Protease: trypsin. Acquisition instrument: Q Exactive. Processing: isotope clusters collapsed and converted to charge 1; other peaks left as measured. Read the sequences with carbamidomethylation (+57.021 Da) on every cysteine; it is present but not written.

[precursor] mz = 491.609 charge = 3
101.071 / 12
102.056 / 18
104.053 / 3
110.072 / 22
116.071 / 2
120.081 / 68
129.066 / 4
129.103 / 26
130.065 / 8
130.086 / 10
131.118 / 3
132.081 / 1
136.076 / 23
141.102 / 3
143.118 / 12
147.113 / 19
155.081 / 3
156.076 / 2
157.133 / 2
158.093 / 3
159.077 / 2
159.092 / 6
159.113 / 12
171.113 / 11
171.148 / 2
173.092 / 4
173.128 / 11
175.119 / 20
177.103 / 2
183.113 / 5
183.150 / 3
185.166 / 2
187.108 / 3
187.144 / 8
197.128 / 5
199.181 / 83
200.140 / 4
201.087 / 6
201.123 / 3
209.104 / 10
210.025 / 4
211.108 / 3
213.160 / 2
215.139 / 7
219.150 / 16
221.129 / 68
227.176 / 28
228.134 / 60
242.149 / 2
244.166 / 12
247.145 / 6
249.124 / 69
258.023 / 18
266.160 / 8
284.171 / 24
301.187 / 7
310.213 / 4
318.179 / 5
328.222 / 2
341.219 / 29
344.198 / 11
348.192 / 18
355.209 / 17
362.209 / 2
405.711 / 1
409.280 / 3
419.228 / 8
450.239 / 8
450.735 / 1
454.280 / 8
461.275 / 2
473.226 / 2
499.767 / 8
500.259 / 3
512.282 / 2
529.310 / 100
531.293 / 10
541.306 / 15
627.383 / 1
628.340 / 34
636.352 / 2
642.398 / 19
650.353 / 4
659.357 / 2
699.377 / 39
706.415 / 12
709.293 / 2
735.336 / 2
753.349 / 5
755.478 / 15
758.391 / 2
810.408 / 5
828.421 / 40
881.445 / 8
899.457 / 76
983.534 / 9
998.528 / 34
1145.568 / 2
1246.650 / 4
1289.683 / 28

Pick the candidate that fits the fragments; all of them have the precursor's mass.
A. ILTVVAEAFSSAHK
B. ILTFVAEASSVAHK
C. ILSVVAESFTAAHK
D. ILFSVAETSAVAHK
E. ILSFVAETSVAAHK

The answer is B.

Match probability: 99%
Ions assigned:
* 147.113 = y1
* 284.171 = y2
* 355.209 = y3
* 454.280 = y4
* 541.306 = y5
* 628.340 = y6
* 699.377 = y7
* 828.421 = y8
* 899.457 = y9
* 450.239 = y9²⁺
* 998.528 = y10
* 499.767 = y10²⁺
* 1246.650 = y12
* 227.176 = b2
* 328.222 = b3
* 129.103 = y1-H2O
* 130.086 = y1-NH3
* 266.160 = y2-H2O
* 810.408 = y8-H2O
* 405.711 = y8-H2O²⁺
* 881.445 = y9-H2O
* 310.213 = b3-H2O
* 627.383 = b6-H2O
* 199.181 = a2
* 143.118 = VA-CO internal
* 159.077 = AS internal
* 159.113 = SV-CO internal
* 171.113 = VA internal
* 173.092 = AE-CO internal
* 187.108 = SV internal
* 187.144 = LT-CO internal
* 197.128 = LT-H2O internal
* 201.087 = AE internal
* 209.104 = AH internal
* 215.139 = LT internal
* 219.150 = FV-CO internal
* 221.129 = TF-CO internal
* 247.145 = FV internal
* 249.124 = TF internal
* 318.179 = FVA internal
* 344.198 = LTF-H2O internal
* 348.192 = TFV internal
* 362.209 = LTF internal
* 419.228 = TFVA internal
* 461.275 = LTFV internal
* 102.056 = imm E
* 110.072 = imm H
* 120.081 = imm F